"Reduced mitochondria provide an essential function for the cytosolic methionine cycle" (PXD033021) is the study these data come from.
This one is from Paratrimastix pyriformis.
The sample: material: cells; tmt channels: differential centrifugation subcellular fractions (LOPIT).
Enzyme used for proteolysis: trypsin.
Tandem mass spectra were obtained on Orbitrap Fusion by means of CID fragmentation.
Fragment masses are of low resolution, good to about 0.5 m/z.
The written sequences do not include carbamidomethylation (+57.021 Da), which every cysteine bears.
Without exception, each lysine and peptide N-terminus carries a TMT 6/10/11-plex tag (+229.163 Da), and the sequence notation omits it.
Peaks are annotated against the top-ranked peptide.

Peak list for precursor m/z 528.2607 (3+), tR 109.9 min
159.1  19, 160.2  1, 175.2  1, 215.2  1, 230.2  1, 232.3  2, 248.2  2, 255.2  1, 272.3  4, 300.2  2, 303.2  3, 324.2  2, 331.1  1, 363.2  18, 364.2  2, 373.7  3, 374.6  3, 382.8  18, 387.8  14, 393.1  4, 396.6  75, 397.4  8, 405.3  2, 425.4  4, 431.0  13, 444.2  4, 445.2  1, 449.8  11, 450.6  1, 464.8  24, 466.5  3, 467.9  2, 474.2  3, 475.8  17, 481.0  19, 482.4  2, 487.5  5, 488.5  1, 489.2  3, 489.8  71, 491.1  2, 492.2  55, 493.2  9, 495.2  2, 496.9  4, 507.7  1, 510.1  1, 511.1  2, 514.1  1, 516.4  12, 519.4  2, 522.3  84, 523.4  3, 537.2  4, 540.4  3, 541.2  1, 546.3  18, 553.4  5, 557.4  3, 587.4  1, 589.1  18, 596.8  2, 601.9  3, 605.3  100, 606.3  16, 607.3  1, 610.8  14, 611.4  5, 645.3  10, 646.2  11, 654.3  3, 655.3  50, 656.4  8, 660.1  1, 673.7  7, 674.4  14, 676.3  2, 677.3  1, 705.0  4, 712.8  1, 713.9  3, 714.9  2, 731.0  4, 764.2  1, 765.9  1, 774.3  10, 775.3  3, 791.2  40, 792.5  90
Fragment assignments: y3 = 363.2, y4 = 492.2, y5 = 605.3, y5^2 = 303.2, y6 = 791.2, y7^2 = 464.8, b1 = 393.1, b2 = 540.4, b3 = 655.3, b4 = 792.5, b5^2 = 489.8, b6^2 = 546.3, b7^2 = 610.8, y4-18 = 474.2, b5-18^2 = 481.0, y6^2 or b4^2 = 396.6, b4-18 or y6-17 = 774.3, imm. W = 159.1, y3 M+1 = 364.2, y4 M+1 = 493.2, b2 M+1 = 541.2, y5 M+1 = 606.3, b3 M+1 = 656.4
Leading candidate: YFDHWLEMGR, high, 99%
PTMs: only the fixed ones
Elemental formula: C71[13C]4H104N17[15N]O18S
Error: +0.1 ppm
Share of listed intensity explained: 64%
Bonds covered: 7 of 9
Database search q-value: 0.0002
Source protein: phosphoenolpyruvate carboxykinase (GTP) (PAPYR_1883, A0ABQ8UUK3)
Protein positions: 562-571
Order not shown by the fragments: M8-R10